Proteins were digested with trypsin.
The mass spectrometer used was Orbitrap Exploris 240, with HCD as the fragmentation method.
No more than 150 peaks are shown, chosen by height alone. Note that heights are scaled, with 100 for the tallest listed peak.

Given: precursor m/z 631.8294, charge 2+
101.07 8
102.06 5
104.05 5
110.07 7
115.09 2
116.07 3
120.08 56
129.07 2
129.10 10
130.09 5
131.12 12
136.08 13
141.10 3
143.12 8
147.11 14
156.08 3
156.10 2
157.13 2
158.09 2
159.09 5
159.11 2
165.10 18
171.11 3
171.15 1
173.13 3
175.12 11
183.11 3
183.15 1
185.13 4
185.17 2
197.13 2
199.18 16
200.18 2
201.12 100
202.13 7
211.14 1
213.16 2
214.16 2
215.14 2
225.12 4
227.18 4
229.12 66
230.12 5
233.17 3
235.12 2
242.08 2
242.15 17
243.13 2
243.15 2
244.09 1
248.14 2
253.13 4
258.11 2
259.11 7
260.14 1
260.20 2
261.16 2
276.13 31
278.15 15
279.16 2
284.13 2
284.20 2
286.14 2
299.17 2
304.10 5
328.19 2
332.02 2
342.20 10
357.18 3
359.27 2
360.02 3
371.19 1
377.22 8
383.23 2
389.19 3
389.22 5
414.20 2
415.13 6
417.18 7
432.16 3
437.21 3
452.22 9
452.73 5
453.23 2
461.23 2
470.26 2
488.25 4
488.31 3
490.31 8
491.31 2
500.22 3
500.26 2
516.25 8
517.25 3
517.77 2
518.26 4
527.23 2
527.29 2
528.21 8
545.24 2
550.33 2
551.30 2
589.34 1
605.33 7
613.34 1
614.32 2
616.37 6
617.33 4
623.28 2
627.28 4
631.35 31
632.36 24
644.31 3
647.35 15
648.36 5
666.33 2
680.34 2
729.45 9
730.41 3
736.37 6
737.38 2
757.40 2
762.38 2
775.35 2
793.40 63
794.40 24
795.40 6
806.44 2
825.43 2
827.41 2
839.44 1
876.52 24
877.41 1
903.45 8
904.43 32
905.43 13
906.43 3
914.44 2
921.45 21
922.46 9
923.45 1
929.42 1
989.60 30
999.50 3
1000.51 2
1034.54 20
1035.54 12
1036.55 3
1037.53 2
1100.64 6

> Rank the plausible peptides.
DILQGMDLVMK
How sure: secure, 99%

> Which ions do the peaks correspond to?
101.07  Imm-Q
104.05  Imm-M
129.10  y1-H2O
130.09  y1-NH3
147.11  y1
185.17  LV-CO internal
199.18  IL-CO internal
200.18  IL-CO internal isotope
201.12  a2
202.13  a2 isotope
213.16  LV internal
214.16  LQ-CO internal
227.18  IL internal
229.12  b2
230.12  b2 isotope
242.15  LQ internal
243.15  LQ internal isotope
260.14  y2-H2O
278.15  y2
279.16  y2 isotope
299.17  LQG internal
304.10  GMD internal
328.19  DLV internal
342.20  b3
377.22  y3
417.18  GMDL internal
432.16  QGMD internal
452.22  y8-H2O 2+
452.73  y8-H2O 2+ isotope
453.23  y8-H2O 2+ 2nd isotope
461.23  y8 2+
470.26  b4
490.31  y4
491.31  y4 isotope
517.77  y9 2+
527.29  b5
605.33  y5
736.37  y6
737.38  y6 isotope
793.40  y7
794.40  y7 isotope
795.40  y7 2nd isotope
903.45  y8-H2O
904.43  y8-NH3
905.43  y8-NH3 isotope
921.45  y8
922.46  y8 isotope
923.45  y8 2nd isotope
1034.54  y9
1035.54  y9 isotope
1036.55  y9 2nd isotope

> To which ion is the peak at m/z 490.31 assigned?
The peak at m/z 490.31 is y4: the last 4 residues (LVMK), charge 1+.

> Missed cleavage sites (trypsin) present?
No site was missed.

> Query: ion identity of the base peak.
Assignment for m/z 201.12: a2, i.e. the first 2 residues (DI), charge 1+, minus CO.